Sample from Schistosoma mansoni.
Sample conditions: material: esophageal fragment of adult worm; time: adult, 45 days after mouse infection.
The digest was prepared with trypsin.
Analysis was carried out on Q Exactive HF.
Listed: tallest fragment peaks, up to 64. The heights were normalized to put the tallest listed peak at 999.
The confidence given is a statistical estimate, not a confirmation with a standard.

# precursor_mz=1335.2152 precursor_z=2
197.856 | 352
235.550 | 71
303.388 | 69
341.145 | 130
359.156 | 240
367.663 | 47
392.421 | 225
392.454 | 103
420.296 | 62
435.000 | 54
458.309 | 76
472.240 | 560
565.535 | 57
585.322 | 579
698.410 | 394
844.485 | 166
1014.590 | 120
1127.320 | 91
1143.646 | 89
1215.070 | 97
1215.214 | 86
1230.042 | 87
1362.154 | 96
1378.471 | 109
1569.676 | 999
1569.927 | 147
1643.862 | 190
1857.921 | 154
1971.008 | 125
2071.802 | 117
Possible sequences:
  [+42.0106]-SASALLILSEGAEEIEAVTVADVLAR (prob. 90%)
PTMs: acetylation on the N-terminus
Theoretical neutral mass: 2668.4171 Da
Precursor error: -0.5 ppm
Bond coverage: 8 of 25
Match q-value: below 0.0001
Source protein: Family C56 non-peptidase homologue (C56 family) (G4VDR4)
Residues: 2-27
Order not fixed by the main ion series: S1-A4, L8-I15, A17-V18, T19-D22, V23-R26
Assigned peaks:
458.309,y4
844.485,y8
1014.590,y10
1143.646,y11
359.156,b4
472.240,b5
585.322,b6
698.410,b7
341.145,b4-H2O